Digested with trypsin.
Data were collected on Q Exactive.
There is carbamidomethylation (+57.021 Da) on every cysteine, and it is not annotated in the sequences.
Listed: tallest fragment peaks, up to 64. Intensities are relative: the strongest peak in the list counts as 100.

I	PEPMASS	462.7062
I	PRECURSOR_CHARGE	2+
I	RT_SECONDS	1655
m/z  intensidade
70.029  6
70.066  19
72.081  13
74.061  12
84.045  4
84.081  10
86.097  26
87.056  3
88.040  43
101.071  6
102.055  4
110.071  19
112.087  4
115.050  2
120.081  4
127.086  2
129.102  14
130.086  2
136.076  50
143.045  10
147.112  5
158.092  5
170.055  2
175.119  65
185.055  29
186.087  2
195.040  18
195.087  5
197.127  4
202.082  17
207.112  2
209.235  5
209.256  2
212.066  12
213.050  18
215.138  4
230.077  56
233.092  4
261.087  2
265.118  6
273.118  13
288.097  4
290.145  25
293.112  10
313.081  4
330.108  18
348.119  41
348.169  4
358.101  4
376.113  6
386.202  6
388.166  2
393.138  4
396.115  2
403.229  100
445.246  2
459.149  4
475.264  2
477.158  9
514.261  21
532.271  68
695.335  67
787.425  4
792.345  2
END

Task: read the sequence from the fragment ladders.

The precursor appears at m/z 462.7062 with charge 2+; its neutral mass is 923.398 Da.

Beginning at water plus a proton (19.018), read the y ions from the C-terminus:
y1 175.119: +156.101 = R
y2 290.145: +115.026 = D
y3 403.229: +113.084 = L/I
y4 532.271: +129.042 = E
y5 695.335: +163.064 = Y
Gap from the last y ion to MH+: 229.07 = a mass that would fit D + N

b ladder from the N-terminus, baseline proton = 1.007:
b2 230.077: +229.070 = a mass that would fit D + N
b3 393.138: +163.061 = Y

From these steps alone: [229.070]YELDR. Read L as L or I.

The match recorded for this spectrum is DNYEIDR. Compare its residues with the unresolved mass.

229.070 Da is DN, whose residues add up to 229.070.
Calculated mass 923.398 Da; observed 923.398 Da.

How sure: 0.99
Peak annotations: 403.23: y3, 532.27: y4, 695.34: y5, 175.12: y1, 230.08: b2, 136.08: immonium Y, 88.04: a1, 86.10: immonium L/I, 290.15: y2, 514.26: y4-18, 213.05: b2-17, 202.08: a2, 273.12: y2-17, 212.07: b2-18, 293.11: internal YE, 376.11: b3-17, 265.12: internal YE-28, 386.20: y3-17, 158.09: y1-17, 84.05: immonium E-18, 112.09: immonium R-17, 393.14: b3, 348.17: y5^2, 102.06: immonium E, 87.06: immonium N, 792.35: y6-17